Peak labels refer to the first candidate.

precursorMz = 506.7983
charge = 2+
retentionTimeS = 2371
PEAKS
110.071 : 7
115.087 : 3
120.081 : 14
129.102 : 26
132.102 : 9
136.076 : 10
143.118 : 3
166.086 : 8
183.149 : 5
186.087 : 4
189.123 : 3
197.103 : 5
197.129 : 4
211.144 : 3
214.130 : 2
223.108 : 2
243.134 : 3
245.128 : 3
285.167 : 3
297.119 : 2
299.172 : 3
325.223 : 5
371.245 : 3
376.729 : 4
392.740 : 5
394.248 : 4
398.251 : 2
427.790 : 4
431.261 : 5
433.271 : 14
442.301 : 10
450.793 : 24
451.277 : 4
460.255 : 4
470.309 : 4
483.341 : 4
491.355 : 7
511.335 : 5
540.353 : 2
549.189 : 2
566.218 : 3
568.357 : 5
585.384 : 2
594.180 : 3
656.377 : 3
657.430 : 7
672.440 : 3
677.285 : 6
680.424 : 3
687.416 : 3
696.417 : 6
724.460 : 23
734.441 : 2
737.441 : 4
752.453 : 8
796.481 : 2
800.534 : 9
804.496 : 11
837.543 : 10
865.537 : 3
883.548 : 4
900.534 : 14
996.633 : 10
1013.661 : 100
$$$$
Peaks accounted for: 132.10 y(1) | 189.12 y(2) | 285.17 b(2) | 398.25 b(3) | 511.34 b(4) | 568.36 b(5) | 696.42 b(6) | 299.17 y(3)-H2O | 483.34 a(4)
First choice: QRLIGQQGL
Confidence in the match: 90%
Lower-ranked matches: none found
Modified residues: none
Chemical formula: C43H77N15O13
Monoisotopic mass: 1011.5825 Da
Error: -0.5 ppm
Explained intensity: 8%
Cleavages seen: 7 of 8
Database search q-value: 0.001
Protein match: Growth factor receptor-bound protein 7 (GRB7, Q14451)
Species: Homo sapiens
Neutral mass: 1011.582 Da

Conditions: Organism: Homo sapiens. Recorded for this sample: material: lung tumor tissue; clinical group: non-small cell lung carcinoma; extract: MHC class I immunoprecipitation (W6/32), eluted peptides. Undigested sample; no protease applied. Which instrument? orbitrap.